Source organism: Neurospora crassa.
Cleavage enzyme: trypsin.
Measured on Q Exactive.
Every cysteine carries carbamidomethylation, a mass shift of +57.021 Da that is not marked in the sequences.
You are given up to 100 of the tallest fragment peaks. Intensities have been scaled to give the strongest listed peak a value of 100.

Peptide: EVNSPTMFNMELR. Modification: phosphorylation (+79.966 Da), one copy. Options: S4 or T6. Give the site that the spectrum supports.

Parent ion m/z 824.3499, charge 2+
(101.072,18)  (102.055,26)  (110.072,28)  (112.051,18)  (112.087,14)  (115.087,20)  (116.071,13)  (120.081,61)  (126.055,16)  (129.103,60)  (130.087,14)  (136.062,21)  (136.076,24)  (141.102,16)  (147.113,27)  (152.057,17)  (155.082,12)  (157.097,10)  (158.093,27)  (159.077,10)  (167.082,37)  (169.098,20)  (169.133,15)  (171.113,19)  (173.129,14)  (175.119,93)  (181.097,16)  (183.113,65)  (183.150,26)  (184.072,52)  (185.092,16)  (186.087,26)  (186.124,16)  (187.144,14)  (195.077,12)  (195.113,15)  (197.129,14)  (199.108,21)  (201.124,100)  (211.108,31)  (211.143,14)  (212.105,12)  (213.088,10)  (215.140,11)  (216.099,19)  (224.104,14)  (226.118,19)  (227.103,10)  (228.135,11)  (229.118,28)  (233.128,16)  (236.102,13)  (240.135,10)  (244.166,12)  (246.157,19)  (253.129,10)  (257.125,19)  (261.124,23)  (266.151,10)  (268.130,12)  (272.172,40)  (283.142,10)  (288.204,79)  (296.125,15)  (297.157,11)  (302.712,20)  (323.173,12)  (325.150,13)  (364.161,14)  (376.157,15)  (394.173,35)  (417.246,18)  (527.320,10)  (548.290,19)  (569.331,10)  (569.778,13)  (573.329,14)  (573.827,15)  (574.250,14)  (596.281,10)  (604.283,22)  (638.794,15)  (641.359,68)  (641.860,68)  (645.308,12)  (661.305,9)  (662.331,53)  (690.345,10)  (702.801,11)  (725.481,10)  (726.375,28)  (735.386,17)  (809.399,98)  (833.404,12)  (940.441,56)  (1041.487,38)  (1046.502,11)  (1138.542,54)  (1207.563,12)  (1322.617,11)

The site that agrees with y9^2+ at 569.778, y8 at 1041.487 and y9 at 1138.542 is S4 and not T6. S4 carries the modification: EVNS(ph)PTMFNMELR.

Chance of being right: 99%
Assigned peaks: 102.055 (a1), 112.087 (R-NH3 immonium), 120.081 (F immonium), 158.093 (y1-NH3), 175.119 (y1), 201.124 (a2), 211.108 (b2-H2O), 229.118 (b2), 288.204 (y2), 325.150 (b3-H2O), 417.246 (y3), 548.290 (y4), 569.778 (y9^2+), 604.283 (y10-H3PO4^2+), 645.308 (y5-NH3), 661.305 (y11-H3PO4^2+), 662.331 (y5), 809.399 (y6), 940.441 (y7), 1041.487 (y8), 1138.542 (y9), 1207.563 (y10-H3PO4)